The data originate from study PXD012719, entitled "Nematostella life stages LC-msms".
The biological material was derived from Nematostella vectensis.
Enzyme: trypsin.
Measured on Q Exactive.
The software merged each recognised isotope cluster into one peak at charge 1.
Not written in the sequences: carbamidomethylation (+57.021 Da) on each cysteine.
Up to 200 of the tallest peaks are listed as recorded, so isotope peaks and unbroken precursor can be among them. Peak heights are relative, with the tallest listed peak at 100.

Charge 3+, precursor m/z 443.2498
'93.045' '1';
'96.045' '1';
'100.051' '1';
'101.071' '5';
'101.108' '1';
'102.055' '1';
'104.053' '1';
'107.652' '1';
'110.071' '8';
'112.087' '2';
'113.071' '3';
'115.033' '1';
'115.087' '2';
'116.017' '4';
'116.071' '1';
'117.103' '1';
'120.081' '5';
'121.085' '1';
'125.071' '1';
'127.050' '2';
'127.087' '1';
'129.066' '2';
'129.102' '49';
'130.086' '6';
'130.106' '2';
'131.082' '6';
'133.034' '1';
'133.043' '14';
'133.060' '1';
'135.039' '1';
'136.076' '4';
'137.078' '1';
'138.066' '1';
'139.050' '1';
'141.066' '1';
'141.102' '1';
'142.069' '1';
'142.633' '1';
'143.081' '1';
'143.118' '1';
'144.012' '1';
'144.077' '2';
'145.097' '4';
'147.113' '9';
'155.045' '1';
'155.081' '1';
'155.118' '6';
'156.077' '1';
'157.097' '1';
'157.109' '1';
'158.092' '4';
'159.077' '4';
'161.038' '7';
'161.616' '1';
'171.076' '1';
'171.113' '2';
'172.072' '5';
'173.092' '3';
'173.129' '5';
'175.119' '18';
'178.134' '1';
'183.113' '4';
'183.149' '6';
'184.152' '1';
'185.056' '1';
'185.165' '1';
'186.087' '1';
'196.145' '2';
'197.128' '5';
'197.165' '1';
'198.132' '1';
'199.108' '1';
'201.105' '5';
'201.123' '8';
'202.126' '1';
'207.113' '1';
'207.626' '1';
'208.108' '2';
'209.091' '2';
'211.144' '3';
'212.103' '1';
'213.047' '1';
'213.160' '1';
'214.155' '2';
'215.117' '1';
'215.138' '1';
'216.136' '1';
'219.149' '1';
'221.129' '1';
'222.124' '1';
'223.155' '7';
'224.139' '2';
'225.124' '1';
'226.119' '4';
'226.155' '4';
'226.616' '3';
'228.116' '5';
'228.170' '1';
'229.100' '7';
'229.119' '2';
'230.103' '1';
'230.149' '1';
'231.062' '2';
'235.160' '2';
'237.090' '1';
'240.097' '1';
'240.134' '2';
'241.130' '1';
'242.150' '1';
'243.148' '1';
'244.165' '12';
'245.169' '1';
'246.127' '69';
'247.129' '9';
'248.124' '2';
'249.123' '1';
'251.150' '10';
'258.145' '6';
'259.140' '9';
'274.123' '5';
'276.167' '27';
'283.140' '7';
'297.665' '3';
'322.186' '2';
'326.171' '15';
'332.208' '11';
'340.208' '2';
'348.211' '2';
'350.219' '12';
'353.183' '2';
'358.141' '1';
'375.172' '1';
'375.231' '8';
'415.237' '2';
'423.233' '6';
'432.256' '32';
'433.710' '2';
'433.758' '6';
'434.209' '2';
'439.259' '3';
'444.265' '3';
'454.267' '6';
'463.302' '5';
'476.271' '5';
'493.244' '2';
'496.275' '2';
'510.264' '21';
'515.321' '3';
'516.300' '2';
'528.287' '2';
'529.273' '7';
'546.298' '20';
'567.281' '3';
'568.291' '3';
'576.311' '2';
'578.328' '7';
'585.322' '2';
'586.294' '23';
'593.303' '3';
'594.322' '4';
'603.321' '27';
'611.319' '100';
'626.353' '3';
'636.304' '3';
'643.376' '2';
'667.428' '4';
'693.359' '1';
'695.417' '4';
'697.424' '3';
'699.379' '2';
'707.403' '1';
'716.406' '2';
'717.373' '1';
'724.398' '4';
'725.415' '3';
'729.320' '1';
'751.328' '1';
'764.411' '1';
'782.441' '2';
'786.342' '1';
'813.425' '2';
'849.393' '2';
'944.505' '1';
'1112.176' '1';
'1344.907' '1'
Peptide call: GTKPLDLGNGVTR, probability 99%
Molecular formula: C56H98N18O19; Precursor mass error: +1.5 ppm; Matched intensity: 28%; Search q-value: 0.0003; Species: Nematostella vectensis; Order taken from the database: G1-T2, K3-D6
Fragment annotation:
101.108,imm. K
112.087,imm. R-NH3
131.082,a2
141.066,b2-H2O
157.109,y1-H2O
158.092,y1-NH3
159.077,b2
175.119,y1
207.626,y4-H2O^2+
240.134,int. GVT-H2O
258.145,int. GVT
259.140,y2-NH3
276.167,y2
297.665,b6-H2O^2+
326.171,int. PLD
375.231,y3
432.256,y4
454.267,int. KPLD
496.275,int. PLDLG
528.287,y5-H2O
529.273,y5-NH3
546.298,y5
586.294,y6-NH3
594.322,b6-H2O
603.321,y6
697.424,a7
699.379,y7-NH3
707.403,b7-H2O
716.406,y7
725.415,b7
782.441,b8
813.425,y8-H2O